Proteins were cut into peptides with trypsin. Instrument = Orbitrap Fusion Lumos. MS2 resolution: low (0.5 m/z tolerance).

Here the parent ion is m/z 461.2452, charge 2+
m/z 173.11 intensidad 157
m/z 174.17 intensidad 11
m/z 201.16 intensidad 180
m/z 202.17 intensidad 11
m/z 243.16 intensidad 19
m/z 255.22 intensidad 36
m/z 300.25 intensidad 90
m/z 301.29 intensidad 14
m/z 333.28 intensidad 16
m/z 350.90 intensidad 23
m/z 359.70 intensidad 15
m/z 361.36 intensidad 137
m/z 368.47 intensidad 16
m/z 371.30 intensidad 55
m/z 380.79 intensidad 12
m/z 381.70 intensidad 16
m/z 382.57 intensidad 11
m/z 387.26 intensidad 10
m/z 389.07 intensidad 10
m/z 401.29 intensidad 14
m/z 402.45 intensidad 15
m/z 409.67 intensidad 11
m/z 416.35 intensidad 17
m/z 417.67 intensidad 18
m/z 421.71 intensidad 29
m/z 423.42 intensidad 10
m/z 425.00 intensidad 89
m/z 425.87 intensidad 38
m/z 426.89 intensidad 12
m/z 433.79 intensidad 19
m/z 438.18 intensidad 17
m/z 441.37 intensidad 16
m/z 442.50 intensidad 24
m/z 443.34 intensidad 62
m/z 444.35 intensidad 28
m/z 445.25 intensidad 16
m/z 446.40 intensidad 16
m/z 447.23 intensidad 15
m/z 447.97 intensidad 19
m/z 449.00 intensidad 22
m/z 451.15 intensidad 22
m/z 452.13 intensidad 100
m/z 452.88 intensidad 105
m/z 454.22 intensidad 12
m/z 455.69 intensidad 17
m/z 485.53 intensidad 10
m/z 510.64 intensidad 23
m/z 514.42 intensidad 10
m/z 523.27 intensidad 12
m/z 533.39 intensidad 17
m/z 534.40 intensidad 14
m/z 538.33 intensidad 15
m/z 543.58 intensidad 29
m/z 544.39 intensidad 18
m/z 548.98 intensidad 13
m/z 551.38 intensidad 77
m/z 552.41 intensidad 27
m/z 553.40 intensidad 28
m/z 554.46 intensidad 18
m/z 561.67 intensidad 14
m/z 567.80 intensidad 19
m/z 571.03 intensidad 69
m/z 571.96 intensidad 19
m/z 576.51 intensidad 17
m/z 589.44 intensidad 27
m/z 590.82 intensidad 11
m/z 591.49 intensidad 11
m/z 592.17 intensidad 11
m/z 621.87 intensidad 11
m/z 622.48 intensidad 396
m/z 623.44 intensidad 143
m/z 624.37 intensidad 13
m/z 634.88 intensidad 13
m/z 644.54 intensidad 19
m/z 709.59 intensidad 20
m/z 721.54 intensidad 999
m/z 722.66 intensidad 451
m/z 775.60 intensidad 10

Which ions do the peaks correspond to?
551.38: y3 +W[Dioxidation]WK
622.48: y4 +A
721.54: y5 +V
361.36: y5++
201.16: b2 +SL
300.25: b3 +V
371.30: b4 +A
589.44: b5 +W[Dioxidation]
173.11: a2
452.13: parent-H2O++
552.41: y3 M+1
623.44: y4 M+1
722.66: y5 M+1

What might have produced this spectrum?
SLVAW[Dioxidation]WK (confidence 90%)